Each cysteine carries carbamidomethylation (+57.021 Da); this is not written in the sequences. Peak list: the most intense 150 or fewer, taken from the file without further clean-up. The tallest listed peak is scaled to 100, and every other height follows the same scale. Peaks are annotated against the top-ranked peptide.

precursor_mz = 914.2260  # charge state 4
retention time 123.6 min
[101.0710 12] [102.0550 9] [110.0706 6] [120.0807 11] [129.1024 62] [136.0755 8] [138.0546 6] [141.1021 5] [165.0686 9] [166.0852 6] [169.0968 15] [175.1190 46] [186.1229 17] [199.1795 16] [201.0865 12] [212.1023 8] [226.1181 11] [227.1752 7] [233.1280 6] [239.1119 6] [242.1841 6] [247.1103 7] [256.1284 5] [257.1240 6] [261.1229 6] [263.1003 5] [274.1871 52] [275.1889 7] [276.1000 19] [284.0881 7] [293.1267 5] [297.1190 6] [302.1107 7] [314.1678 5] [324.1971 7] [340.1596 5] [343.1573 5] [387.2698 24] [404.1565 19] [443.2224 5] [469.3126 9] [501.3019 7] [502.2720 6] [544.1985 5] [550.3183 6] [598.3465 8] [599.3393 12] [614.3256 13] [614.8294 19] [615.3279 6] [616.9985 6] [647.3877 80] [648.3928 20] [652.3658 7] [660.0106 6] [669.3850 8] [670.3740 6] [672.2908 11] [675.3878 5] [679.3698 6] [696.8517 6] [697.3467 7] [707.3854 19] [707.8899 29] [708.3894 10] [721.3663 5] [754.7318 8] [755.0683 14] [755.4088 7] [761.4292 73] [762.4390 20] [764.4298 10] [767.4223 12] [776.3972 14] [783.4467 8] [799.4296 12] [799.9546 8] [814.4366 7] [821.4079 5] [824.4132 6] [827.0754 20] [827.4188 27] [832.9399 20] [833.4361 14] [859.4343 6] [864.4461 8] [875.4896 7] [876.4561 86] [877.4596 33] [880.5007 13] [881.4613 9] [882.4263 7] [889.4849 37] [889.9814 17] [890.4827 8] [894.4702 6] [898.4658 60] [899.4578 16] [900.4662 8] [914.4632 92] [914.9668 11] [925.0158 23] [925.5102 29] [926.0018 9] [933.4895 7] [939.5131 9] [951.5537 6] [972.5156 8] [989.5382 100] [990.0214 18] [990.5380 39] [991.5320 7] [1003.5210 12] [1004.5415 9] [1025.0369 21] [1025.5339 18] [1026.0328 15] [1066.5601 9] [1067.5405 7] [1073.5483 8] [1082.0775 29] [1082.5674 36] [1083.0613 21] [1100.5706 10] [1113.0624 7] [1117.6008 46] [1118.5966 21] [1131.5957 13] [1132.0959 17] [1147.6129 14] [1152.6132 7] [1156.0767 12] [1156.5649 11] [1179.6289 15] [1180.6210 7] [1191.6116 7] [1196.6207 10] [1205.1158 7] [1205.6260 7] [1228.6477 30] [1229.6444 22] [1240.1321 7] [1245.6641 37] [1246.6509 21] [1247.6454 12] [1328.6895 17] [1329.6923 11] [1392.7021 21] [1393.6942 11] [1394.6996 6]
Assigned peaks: 175.1190: y1 +R | 274.1871: y2 +V | 387.2698: y3 +I | 647.3877: y5 +PY | 324.1971: y5++ | 761.4292: y6 +N | 876.4561: y7 +D | 989.5382: y8 +L | 1117.6008: y9 +Q | 1245.6641: y10 +Q | 1392.7021: y11 +M(ox) | 696.8517: y11++ | 227.1752: b2 +IL | 469.3126: b4 +KN | 598.3465: b5 +E | 669.3850: b6 +A | 783.4467: b7 +N | 898.4658: b8 +D | 1066.5601: b10 +PA | 1179.6289: b11 +L | 776.3972: b14++ +KDE | 832.9399: b15++ +L | 889.4849: b16++ +L | 925.0158: b17++ +A | 616.9985: b17+++ | 660.0106: b18+++ +E | 1025.0369: b19++ +A | 1082.0775: b20++ +N | 1131.5957: b21++ +V | 754.7318: b21+++ | 1205.1158: b22++ +M(ox) | 859.4343: y7-NH3 | 972.5156: y8-NH3 | 1100.5706: y9-NH3 | 1228.6477: y10-NH3 | 614.3256: y10-H2O++ | 614.8294: y10-NH3++ | 1328.6895: y11-CH4SO | 652.3658: b6-NH3 | 880.5007: b16-H2O++ | 1073.5483: b20-NH3++ | 1196.6207: b22-NH3++ | 199.1795: a2 | 141.1021: PA-CO internal | 169.0968: PA internal | 201.0865: EA internal | 212.1023: NP internal | 233.1280: PY-CO internal | 242.1841: LK internal | 247.1103: VM(ox) internal | 257.1240: QQ internal | 261.1229: PY internal | 276.1000: M(ox)Q internal | 314.1678: LAE internal | 404.1565: M(ox)QQ internal | 443.2224: KNEA internal | 101.0710: immonium Q | 102.0550: immonium E | 136.0755: immonium Y | 275.1889: y2 13C | 615.3279: y10-NH3++ 13C | 648.3928: y5 13C | 755.0683: b21+++ 13C | 755.4088: b21+++ 13C2 | 762.4390: y6 13C | 833.4361: b15++ 13C | 877.4596: y7 13C | 889.9814: b16++ 13C | 890.4827: b16++ 13C2 | 925.5102: b17++ 13C | 990.5380: y8 13C | 1025.5339: b19++ 13C | 1026.0328: b19++ 13C2 | 1118.5966: y9 13C | 1132.0959: b21++ 13C | 1205.6260: b22++ 13C | 1229.6444: y10-NH3 13C | 1329.6923: y11-CH4SO 13C | 1393.6942: y11 13C | 1394.6996: y11 13C2
Top hit: ILKNEANDPALKDELLAEANVM(ox)QQLDNPYIVR
Assignment confidence: very high, 99%
Close rivals: none close
Mods: oxidation on M22 | Chemical formula: C159H261N43O53S | Theoretical neutral mass: 3652.8771 Da | Mass error: -0.6 ppm | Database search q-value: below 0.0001 | Protein: Tyrosine-protein kinase SYK (Syk, P48025) | Protein's organism: Mus musculus | Measured neutral mass: 3652.875 Da | Order taken from the database: K3-N4, P9-A10, K12-E14, P28-Y29

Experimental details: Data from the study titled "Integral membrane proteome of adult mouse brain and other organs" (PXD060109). Source organism: Mus musculus. Conditions of this sample: genotype: wild type; material: spleen; extract: integral membrane fraction (carbonate-extracted); time: adult. Proteins were digested with trypsin.